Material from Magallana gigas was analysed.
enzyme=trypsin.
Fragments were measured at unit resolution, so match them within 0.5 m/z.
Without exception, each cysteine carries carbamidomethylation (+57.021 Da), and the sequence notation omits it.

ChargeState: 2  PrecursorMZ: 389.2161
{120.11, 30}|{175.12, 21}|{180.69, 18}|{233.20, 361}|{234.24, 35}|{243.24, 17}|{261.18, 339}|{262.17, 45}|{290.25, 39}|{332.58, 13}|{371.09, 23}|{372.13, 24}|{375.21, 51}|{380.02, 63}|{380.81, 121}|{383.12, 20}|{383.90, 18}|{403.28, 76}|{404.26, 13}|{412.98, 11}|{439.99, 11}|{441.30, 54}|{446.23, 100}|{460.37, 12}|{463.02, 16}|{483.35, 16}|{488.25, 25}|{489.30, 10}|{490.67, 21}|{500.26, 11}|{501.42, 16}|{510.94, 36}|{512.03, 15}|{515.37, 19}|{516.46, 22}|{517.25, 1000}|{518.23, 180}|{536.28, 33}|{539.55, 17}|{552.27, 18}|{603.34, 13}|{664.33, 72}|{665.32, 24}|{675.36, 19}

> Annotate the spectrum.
{"120.11": "immonium F", "233.20": "a(2)", "261.18": "y(2) or b(2)", "375.21": "y(3)", "403.28": "b(4)", "404.26": "b(4) isotope", "446.23": "y(4)", "517.25": "y(5)", "518.23": "y(5) isotope", "664.33": "y(6)", "665.32": "y(6) isotope"}

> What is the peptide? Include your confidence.
  LFAANNK (prob. 0.99)

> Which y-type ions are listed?
y3, y4, y5 and y6.